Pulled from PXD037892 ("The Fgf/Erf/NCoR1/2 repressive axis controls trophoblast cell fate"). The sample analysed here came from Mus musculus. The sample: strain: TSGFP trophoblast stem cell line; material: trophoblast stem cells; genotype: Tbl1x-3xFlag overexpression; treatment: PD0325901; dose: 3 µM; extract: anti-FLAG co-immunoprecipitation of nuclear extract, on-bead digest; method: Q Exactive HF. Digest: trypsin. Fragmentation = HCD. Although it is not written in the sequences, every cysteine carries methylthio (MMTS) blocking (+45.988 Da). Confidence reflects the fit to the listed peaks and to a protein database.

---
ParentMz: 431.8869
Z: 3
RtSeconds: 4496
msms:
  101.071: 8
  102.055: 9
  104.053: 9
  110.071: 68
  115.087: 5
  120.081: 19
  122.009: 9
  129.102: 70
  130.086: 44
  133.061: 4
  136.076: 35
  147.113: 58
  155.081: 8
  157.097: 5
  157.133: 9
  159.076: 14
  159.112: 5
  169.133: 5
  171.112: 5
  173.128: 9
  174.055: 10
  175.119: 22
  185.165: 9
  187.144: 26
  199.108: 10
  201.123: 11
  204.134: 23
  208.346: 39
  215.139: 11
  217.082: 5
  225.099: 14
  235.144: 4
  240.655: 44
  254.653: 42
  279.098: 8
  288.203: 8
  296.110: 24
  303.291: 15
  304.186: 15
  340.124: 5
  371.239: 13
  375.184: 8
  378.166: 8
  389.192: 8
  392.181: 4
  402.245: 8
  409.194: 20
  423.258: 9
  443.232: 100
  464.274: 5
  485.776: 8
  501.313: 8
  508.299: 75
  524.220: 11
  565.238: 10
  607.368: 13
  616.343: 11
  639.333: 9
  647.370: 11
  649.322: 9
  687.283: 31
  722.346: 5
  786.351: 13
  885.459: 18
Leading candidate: RLTHVYDLCK
Certainty: 0.99
Alternatives: none close
Chemical formula: C56H92N16O15S2; Mass error: +1.5 ppm; Cleavages seen: 7 of 9; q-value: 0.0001; Taxon: Mus musculus; Observed mass: 1292.639 Da; Residues the ladder does not order: R1-T3
Matched peaks: b7++ at 443.232; b4 at 508.299; y1-H2O at 129.102; H immonium at 110.071; y1 at 147.113; y1-NH3 at 130.086; b4++ at 254.653; Y immonium at 136.076; y5 at 687.283; internal LT-CO at 187.144; y2 at 296.110; y3 at 409.194; b7 at 885.459; b5++ at 304.186; b3 at 371.239; b5 at 607.368; y6 at 786.351; y4 at 524.220; internal LT at 215.139; internal VYD at 378.166; internal YD at 279.098; internal YDL at 392.181